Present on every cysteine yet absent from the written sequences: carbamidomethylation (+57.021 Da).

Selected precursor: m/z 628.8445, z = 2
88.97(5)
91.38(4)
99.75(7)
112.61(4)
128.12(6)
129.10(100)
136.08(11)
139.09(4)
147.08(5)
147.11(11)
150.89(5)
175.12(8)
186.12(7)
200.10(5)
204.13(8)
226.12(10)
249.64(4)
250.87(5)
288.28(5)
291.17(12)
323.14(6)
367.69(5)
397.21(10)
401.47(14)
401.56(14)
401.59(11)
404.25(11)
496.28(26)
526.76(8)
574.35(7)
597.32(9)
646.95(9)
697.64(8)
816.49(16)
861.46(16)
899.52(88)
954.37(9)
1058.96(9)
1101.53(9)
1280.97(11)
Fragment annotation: [(147.11, "y1"), (204.13, "y2"), (291.17, "y3"), (404.25, "y4"), (574.35, "y6"), (899.52, "y9"), (129.10, "y1-H2O"), (186.12, "y2-H2O"), (397.21, "internal PVEA"), (496.28, "internal PVEAV")]
Assignment: NDKPVEAVISGK
Certainty: 0.99
Chemical formula: C54H93N15O19 | Calculated monoisotopic mass: 1255.6772 Da | Explained intensity: 54% | Protein match: Neuroblast differentiation-associated protein AHNAK (A0A913KUR9) | Taxon: Schistosoma mansoni | Neutral mass: 1255.674 Da

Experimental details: The sample was sourced from Schistosoma mansoni. Sample conditions: material: esophageal fragment of adult worm; time: adult, 45 days after mouse infection. Digestion: trypsin. Recorded on Q Exactive HF.